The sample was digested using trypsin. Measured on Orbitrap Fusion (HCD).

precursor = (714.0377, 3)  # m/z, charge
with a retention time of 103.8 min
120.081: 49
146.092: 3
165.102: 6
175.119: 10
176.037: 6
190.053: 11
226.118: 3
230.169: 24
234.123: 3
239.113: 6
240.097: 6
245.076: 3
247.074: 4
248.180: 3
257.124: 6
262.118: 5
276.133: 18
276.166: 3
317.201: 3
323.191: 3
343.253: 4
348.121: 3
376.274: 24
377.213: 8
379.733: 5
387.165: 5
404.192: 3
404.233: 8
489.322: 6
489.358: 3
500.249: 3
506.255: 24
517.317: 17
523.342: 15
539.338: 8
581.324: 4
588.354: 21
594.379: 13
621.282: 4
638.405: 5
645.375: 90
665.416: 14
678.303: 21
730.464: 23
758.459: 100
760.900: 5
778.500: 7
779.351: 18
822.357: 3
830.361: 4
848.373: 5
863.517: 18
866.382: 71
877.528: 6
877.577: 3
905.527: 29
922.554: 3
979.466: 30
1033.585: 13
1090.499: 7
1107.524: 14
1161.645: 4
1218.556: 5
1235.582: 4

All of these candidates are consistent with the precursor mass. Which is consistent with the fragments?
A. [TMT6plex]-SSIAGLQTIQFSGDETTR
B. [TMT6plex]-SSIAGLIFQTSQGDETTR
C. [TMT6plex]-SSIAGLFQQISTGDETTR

Answer: C
The matched b and y ions number 12 for A, 12 for B and 20 for C.

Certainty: 0.99
Labelled peaks: 120.08 imm. F; 175.12 y1; 230.17 whole tag; 245.08 internal DE; 257.12 internal QQ; 276.13 internal FQ; 276.17 y2; 317.20 b1; 377.21 y3; 404.19 internal FQQ; 404.23 b2; 489.32 a3; 506.26 y4; 517.32 b3; 588.35 b4; 621.28 y5; 645.38 b5; 678.30 y6; 730.46 a6; 758.46 b6; 779.35 y7; 848.37 y8-H2O; 866.38 y8; 877.53 a7; 905.53 b7; 979.47 y9; 1033.59 b8; 1090.50 y10-NH3; 1107.52 y10; 1161.65 b9; 1218.56 y11-NH3; 1235.58 y11